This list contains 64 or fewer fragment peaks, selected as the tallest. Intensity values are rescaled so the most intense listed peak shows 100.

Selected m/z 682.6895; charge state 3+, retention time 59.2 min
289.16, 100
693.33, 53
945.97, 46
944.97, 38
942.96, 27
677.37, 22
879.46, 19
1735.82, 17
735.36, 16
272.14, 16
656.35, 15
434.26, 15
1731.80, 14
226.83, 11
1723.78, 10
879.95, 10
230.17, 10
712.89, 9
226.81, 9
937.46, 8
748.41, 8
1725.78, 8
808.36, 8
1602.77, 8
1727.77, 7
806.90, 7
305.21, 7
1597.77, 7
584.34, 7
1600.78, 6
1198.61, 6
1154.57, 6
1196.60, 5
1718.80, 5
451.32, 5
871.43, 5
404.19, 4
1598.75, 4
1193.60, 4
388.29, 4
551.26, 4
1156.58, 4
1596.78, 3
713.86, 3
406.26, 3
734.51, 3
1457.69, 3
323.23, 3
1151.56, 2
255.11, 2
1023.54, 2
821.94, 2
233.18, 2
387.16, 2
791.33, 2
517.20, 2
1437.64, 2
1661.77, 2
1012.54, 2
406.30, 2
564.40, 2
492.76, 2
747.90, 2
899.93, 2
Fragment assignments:
  272.14 y2-NH3
  289.16 y2
  305.21 whole tag
  387.16 y3-NH3
  404.19 y3
  406.26 a1
  434.26 b1
  551.26 y4
  584.34 b4 2+
  656.35 y9 2+
  677.37 b6 2+
  693.33 y6
  712.89 b7 2+
  713.86 y10 2+
  735.36 b3
  748.41 b8 2+
  791.33 y7-NH3
  806.90 y11 2+
  808.36 y7
  821.94 b9 2+
Candidate peptides:
1) (tmtpro)-EWDK(tmtpro)ADAAFDNR - 0.99
Mods: a TMTpro tag on the N-terminus and a TMTpro tag on K4; Molecular formula: C78[13C]14H138N20[15N]4O28; Theoretical neutral mass: 2045.0463 Da; Error: +0.2 ppm; Share of listed intensity explained: 47%; Backbone bonds with an ion: 10 of 11; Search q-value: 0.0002; Observed mass: 2045.047 Da

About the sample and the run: Cleaved with trypsin. The spectra were recorded on Orbitrap Fusion Lumos.